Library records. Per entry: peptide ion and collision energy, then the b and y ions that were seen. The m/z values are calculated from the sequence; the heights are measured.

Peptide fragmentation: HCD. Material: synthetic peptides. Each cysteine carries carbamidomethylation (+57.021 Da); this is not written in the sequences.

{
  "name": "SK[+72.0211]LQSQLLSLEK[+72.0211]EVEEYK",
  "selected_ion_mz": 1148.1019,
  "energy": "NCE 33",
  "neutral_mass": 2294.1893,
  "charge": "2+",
  "msms": [[147.113, 762, "y1"], [288.155, 10000, "b2"], [310.176, 1852, "y2"], [401.239, 4578, "b3"], [439.219, 919, "y3"], [529.298, 1265, "b4"], [568.261, 1887, "y4"], [616.330, 478, "b5"], [667.330, 1665, "y5"], [744.389, 338, "b6"], [796.372, 1335, "y6"], [840.441, 374, "y13²⁺"], [857.473, 457, "b7"], [970.557, 210, "b8"], [996.488, 1511, "y7"], [1125.531, 1179, "y8"], [1238.615, 889, "y9"], [1325.647, 2454, "y10"], [1438.731, 1163, "y11"], [1551.815, 485, "y12"], [1766.906, 330, "y14"]]
}

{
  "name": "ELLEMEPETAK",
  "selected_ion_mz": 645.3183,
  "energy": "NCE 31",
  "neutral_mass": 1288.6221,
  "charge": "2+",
  "msms": [[147.113, 10000, "y1"], [218.150, 498, "y2"], [243.134, 7480, "b2"], [319.198, 1108, "y3"], [403.192, 526, "y7²⁺"], [524.255, 114, "y9²⁺"], [545.293, 4602, "y5"], [580.797, 226, "y10²⁺"], [674.336, 1058, "y6"], [805.376, 2296, "y7"], [842.396, 87, "b7"], [934.419, 2944, "y8"], [971.439, 629, "b8"], [1047.503, 1505, "y9"], [1143.524, 48, "b10"]]
}

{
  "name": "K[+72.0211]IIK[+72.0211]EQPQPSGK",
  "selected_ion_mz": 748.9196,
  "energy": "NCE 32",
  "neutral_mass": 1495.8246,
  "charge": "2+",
  "msms": [[147.113, 944, "y1"], [204.134, 988, "y2"], [291.166, 986, "y3"], [314.207, 6626, "b2"], [371.198, 956, "y7²⁺"], [388.219, 10000, "y4"], [427.292, 2307, "b3"], [491.284, 141, "b7²⁺"], [516.278, 105, "y5"], [613.330, 6099, "y6"], [627.408, 770, "b4"], [741.389, 882, "y7"], [756.450, 360, "b5"], [870.432, 2791, "y8"], [884.509, 966, "b6"], [981.562, 41, "b7"], [1070.548, 4841, "y9"], [1109.620, 377, "b8"], [1183.632, 5591, "y10"], [1296.716, 43, "y11"]]
}

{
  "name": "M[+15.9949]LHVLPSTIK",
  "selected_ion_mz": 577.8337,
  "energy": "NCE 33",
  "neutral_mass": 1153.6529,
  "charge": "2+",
  "msms": [[147.113, 7710, "y1"], [260.197, 2214, "y2"], [261.127, 539, "b2"], [361.245, 1135, "y3"], [398.186, 4519, "b3"], [447.774, 10000, "y8²⁺"], [448.239, 462, "b8²⁺"], [448.277, 4661, "y4"], [497.254, 4468, "b4"], [504.316, 871, "y9²⁺"], [545.329, 6421, "y5"], [610.338, 5771, "b5"], [658.413, 6309, "y6"], [757.482, 5352, "y7"], [794.423, 983, "b7"], [894.541, 3733, "y8"], [895.471, 1519, "b8"], [1008.555, 363, "b9"]]
}

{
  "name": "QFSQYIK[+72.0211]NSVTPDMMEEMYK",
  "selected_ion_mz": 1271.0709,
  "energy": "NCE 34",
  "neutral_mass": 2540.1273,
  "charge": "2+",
  "msms": [[276.134, 2520, "b2"], [310.176, 2607, "y2"], [363.166, 2397, "b3"], [441.217, 10000, "y3"], [570.259, 2205, "y4"], [1173.463, 2499, "y9"]]
}

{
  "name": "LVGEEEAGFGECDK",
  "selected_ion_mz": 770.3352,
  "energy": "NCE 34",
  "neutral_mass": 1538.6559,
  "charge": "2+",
  "msms": [[147.113, 4600, "y1"], [213.160, 4246, "b2"], [262.140, 2109, "y2"], [270.181, 2271, "b3"], [422.170, 4507, "y3"], [608.234, 5605, "y5"], [755.303, 3628, "y6"], [812.324, 10000, "y7"], [883.361, 6660, "y8"], [1012.404, 3467, "y9"], [1141.447, 2969, "y10"], [1270.489, 1186, "y11"], [1327.511, 9351, "y12"]]
}

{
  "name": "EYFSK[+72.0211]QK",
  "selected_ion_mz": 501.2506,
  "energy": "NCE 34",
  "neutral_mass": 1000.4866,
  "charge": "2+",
  "msms": [[147.113, 1389, "y1"], [275.171, 2175, "y2"], [281.663, 67, "y4²⁺"], [293.113, 707, "b2"], [355.198, 1090, "y5²⁺"], [436.729, 48, "y6²⁺"], [440.182, 68, "b3"], [475.287, 3047, "y3"], [562.320, 10000, "y4"], [709.388, 6968, "y5"], [872.451, 428, "y6"]]
}

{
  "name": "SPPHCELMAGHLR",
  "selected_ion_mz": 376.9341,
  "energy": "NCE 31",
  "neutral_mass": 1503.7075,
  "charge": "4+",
  "msms": [[175.119, 4402, "y1"], [185.092, 2803, "b2"], [213.135, 2617, "y3²⁺"], [241.645, 1226, "y4²⁺"], [277.164, 1996, "y5²⁺"], [282.145, 59, "b3"], [288.203, 2220, "y2"], [342.684, 1804, "y6²⁺"], [362.844, 364, "y9³⁺"], [399.226, 1055, "y7²⁺"], [408.531, 2214, "y10³⁺"], [425.262, 2123, "y3"], [440.882, 4844, "y11³⁺"], [463.747, 170, "y8²⁺"], [473.232, 1903, "y12³⁺"], [482.283, 6323, "y4"], [512.223, 106, "b9²⁺"], [543.763, 2035, "y9²⁺"], [553.320, 10000, "y5"], [579.234, 90, "b5"], [612.292, 2004, "y10²⁺"], [660.819, 337, "y11²⁺"], [684.361, 3101, "y6"], [797.445, 800, "y7"], [926.488, 208, "y8"], [1086.518, 515, "y9"]]
}

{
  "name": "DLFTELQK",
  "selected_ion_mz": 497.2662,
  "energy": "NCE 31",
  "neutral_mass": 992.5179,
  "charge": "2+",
  "msms": [[147.113, 4900, "y1"], [229.118, 4727, "b2"], [259.153, 266, "y4²⁺"], [275.171, 1594, "y2"], [376.187, 357, "b3"], [383.211, 316, "y6²⁺"], [388.255, 1530, "y3"], [477.234, 256, "b4"], [517.298, 1798, "y4"], [618.346, 5439, "y5"], [765.414, 10000, "y6"], [878.498, 114, "y7"]]
}

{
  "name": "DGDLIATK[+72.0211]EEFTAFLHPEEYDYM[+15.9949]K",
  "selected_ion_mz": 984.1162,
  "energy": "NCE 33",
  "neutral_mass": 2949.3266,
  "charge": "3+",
  "msms": [[147.113, 707, "y1"], [173.056, 1119, "b2"], [288.083, 10000, "b3"], [294.148, 875, "y2"], [401.167, 4338, "b4"], [457.212, 917, "y3"], [514.251, 920, "b5"], [585.288, 631, "b6"], [686.336, 266, "b7"], [735.302, 256, "y5"], [830.372, 319, "y13²⁺"], [903.906, 437, "y14²⁺"], [968.427, 294, "y15²⁺"], [1032.948, 499, "y16²⁺"], [1090.440, 3376, "y8"], [1133.006, 493, "y17²⁺"], [1183.530, 590, "y18²⁺"], [1219.049, 744, "y19²⁺"], [1227.499, 1344, "y9"], [1247.568, 285, "b21²⁺"], [1340.583, 556, "y10"], [1487.651, 587, "y11"], [1558.688, 513, "y12"], [1659.736, 388, "y13"]]
}

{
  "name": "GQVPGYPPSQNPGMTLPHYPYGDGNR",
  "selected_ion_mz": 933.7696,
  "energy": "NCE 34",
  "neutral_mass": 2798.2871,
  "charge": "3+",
  "msms": [[175.119, 2522, "y1"], [186.087, 7109, "b2"], [285.156, 911, "b3"], [346.183, 4233, "y3"], [588.265, 1266, "y10²⁺"], [602.293, 1630, "b6"], [778.348, 7988, "y7"], [941.411, 2050, "y8"], [1050.981, 1548, "y19²⁺"], [1099.508, 10000, "y20²⁺"], [1175.523, 5005, "y10"], [1258.077, 1060, "y23²⁺"], [1288.607, 1167, "y11"], [1674.769, 1575, "y15"]]
}

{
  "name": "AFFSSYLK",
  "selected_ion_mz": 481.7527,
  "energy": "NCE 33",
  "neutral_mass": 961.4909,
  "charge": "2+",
  "msms": [[147.113, 2002, "y1"], [219.113, 2610, "b2"], [260.197, 2649, "y2"], [372.700, 178, "y6²⁺"], [423.260, 1028, "y3"], [510.292, 1808, "y4"], [597.324, 5039, "y5"], [744.393, 10000, "y6"], [891.461, 475, "y7"]]
}

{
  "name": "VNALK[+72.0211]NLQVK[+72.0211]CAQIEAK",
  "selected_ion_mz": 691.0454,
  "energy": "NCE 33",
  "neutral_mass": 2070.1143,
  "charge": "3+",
  "msms": [[147.113, 4148, "y1"], [214.119, 10000, "b2"], [218.150, 6797, "y2"], [285.156, 8027, "b3"], [299.682, 463, "b5²⁺"], [330.190, 487, "y6²⁺"], [347.193, 4385, "y3"], [356.703, 1261, "b6²⁺"], [398.240, 2340, "b4"], [413.245, 1322, "b7²⁺"], [460.277, 4971, "y4"], [588.335, 3247, "y5"], [598.356, 4060, "b5"], [659.372, 7598, "y6"], [712.399, 6729, "b6"], [825.483, 4019, "b7"], [837.448, 390, "y13²⁺"], [862.972, 480, "b14²⁺"], [893.990, 496, "y14²⁺"], [953.541, 2090, "b8"], [1052.610, 1960, "b9"], [1252.726, 260, "b10"]]
}

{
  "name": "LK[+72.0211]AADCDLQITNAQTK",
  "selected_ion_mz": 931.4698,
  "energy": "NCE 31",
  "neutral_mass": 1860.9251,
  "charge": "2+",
  "msms": [[147.113, 903, "y1"], [248.160, 1384, "y2"], [314.207, 10000, "b2"], [376.219, 961, "y3"], [385.245, 5981, "b3"], [447.256, 598, "y4"], [452.248, 193, "y8²⁺"], [456.282, 984, "b4"], [561.299, 1866, "y5"], [566.304, 129, "y10²⁺"], [662.347, 3384, "y6"], [774.870, 414, "y14²⁺"], [775.431, 3296, "y7"], [846.366, 348, "b7"], [874.928, 143, "y15²⁺"], [903.489, 1614, "y8"], [1016.573, 407, "y9"], [1131.600, 644, "y10"], [1486.721, 157, "b13"]]
}